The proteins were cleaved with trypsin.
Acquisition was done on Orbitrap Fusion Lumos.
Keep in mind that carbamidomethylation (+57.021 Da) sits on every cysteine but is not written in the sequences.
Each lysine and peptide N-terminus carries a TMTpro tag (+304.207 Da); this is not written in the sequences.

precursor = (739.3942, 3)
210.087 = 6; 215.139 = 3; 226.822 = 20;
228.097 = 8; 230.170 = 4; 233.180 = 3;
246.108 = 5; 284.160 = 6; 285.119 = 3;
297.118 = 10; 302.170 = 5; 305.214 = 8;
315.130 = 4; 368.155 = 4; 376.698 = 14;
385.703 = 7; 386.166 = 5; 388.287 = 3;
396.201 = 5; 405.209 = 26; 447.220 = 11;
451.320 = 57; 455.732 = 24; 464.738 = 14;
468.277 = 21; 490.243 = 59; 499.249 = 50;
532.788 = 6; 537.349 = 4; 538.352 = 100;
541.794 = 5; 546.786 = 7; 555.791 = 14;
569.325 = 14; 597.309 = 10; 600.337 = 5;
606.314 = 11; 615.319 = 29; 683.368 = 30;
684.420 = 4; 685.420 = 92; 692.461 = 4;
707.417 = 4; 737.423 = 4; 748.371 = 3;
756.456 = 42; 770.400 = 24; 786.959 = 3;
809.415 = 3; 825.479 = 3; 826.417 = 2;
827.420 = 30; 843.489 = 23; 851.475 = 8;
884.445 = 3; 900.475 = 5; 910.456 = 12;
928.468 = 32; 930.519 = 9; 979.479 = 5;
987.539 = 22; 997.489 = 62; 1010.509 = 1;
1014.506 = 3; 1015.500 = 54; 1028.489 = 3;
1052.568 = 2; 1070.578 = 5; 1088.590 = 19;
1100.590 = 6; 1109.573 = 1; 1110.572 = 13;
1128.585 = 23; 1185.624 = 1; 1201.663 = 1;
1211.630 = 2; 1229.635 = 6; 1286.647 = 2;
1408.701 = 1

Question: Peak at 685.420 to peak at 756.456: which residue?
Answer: Delta = 71.036; match: alanine (A) (residue mass 71.037).

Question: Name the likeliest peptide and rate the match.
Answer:
1) YTNSGTSITGSSAFSK 99%

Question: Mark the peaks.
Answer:
IT internal: 215.139
SGT-18 internal: 228.097
SGT internal: 246.108
TSI-18 internal: 284.160
TSI internal: 302.170
cleaved tag: 305.214
y1: 451.320
b1: 468.277
y2: 538.352
b2: 569.325
b3: 683.368
y3: 685.420
y4: 756.456
b4: 770.400
b5-18: 809.415
y5-18: 825.479
b5: 827.420
y5: 843.489
a6: 900.475
b6-18: 910.456
b6: 928.468
y6: 930.519
y7: 987.539
b7-18: 997.489
b7: 1015.500
y8-18: 1070.578
y8: 1088.590
a8: 1100.590
b8-18: 1110.572
b8: 1128.585
y9: 1201.663
b9-18: 1211.630
b9: 1229.635
b10: 1286.647

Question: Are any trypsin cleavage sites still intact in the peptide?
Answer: Count: 0.

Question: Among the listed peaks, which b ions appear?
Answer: b1, b2, b3, b4, b5, b6, b7, b8, b9 and b10.

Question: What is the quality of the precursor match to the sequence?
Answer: The m/z calculates to 739.3945, so the error is -0.5 ppm.

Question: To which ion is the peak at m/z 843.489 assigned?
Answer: That peak, m/z 843.489, is y5: the last 5 residues (SAFSK), charge 1+.